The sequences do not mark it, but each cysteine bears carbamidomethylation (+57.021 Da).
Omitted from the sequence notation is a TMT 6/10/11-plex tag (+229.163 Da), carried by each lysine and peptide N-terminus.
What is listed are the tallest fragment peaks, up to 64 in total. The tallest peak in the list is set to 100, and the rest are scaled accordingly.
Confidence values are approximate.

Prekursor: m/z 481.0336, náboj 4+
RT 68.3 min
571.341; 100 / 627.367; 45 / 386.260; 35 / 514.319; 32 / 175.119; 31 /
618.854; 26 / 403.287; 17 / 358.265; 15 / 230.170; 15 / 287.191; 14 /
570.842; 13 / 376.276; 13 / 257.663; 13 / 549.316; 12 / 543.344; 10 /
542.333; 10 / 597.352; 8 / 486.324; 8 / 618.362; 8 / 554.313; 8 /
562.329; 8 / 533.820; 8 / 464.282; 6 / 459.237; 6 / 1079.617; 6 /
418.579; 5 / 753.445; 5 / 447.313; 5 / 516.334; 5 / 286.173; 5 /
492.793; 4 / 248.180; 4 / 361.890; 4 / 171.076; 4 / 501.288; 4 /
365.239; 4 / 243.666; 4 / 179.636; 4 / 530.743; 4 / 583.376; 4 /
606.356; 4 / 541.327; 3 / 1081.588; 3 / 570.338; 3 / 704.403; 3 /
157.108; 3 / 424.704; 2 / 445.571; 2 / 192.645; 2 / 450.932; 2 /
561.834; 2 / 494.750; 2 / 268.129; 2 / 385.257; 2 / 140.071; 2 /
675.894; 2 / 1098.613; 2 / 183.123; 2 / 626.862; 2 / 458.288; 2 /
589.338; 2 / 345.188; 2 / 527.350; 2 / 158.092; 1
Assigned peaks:
| m/z | ion |
|---|---|
| 175.12 | y1 +R |
| 501.29 | y4 +P[Oxidation]GR |
| 458.29 | y6²⁺ +GK |
| 542.33 | y8²⁺ +PA |
| 361.89 | y8³⁺ |
| 570.84 | y9²⁺ +G |
| 627.37 | y10²⁺ +P[Oxidation] |
| 418.58 | y10³⁺ |
| 675.89 | y11²⁺ +P |
| 450.93 | y11³⁺ |
| 704.40 | y12²⁺ +G |
| 287.19 | b1 +G |
| 386.26 | b2 +V |
| 514.32 | b3 +Q |
| 571.34 | b4 +G |
| 157.11 | y1-H2O |
| 158.09 | y1-NH3 |
| 533.82 | y8-NH3²⁺ |
| 562.33 | y9-NH3²⁺ |
| 618.85 | y10-NH3²⁺ |
| 554.31 | b4-NH3 |
| 358.27 | a2 |
| 486.32 | a3 |
| 543.34 | a4 |
| 171.08 | int. P[Oxidation]G |
| 268.13 | int. GPP[Oxidation] |
| 583.38 | int. PAGK |
| 753.45 | int. P[Oxidation]GPAGK |
| 230.17 | cleaved tag |
Peptide: GVQGPP[Oxidation]GPAGKP[Oxidation]GRR, probability 75% or something else, probability 25%
Observed mass: 1920.105 Da

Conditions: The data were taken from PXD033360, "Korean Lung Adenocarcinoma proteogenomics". The biological material was derived from Homo sapiens. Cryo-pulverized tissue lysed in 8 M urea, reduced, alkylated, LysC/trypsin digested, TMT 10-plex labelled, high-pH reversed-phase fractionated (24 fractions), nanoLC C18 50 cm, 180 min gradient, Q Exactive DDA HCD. The sample: material: lung tissue; clinical group: never-smoker lung adenocarcinoma without EGFR or ALK alteration; extract: tryptic peptides, high-pH reversed-phase fraction, global proteome; fraction: 4. Digested with trypsin. Acquisition details: instrument Q Exactive, fragmentation HCD.